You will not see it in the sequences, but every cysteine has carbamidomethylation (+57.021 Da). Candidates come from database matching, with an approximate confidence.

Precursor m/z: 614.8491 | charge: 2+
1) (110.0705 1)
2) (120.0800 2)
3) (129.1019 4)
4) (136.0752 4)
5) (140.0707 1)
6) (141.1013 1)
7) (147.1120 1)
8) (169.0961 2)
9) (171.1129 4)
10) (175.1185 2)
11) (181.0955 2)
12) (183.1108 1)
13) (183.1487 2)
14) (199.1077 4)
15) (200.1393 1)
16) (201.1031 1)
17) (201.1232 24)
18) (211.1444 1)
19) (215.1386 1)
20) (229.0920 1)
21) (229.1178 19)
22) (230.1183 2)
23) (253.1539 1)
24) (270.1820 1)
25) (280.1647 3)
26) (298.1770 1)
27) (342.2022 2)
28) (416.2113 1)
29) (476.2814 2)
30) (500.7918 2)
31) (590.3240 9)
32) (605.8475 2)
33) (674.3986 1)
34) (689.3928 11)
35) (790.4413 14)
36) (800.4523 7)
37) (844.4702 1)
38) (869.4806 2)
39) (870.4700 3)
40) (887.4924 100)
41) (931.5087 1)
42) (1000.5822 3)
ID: DLLPTVNSLTR, secure
Chemical formula: C53H93N15O18 | Theoretical neutral mass: 1227.6823 Da | Backbone bonds with an ion: 7 of 10 | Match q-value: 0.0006 | Neutral mass: 1227.684 Da | Residues the ladder does not order: D1-L2, S8-T10
Fragment assignments: int PT-28 = 171.1129; y1 = 175.1185; int PT-18 = 181.0955; int LP-28 = 183.1487; int PT = 199.1077; a2 = 201.1232; int LP = 211.1444; int LT = 215.1386; b2 = 229.1178; b2 iso1 = 230.1183; int PTV-18 = 280.1647; int PTV = 298.1770; b3 = 342.2022; int NSLT = 416.2113; y4 = 476.2814; y9^2 = 500.7918; y5 = 590.3240; parent-18^2 = 605.8475; y6 = 689.3928; y7 = 790.4413; y8-18 = 869.4806; y8-17 = 870.4700; y8 = 887.4924; y9 = 1000.5822

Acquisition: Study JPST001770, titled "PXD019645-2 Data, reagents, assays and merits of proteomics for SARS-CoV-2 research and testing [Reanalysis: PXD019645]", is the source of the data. Protease used: trypsin. The data come from Orbitrap Fusion Lumos.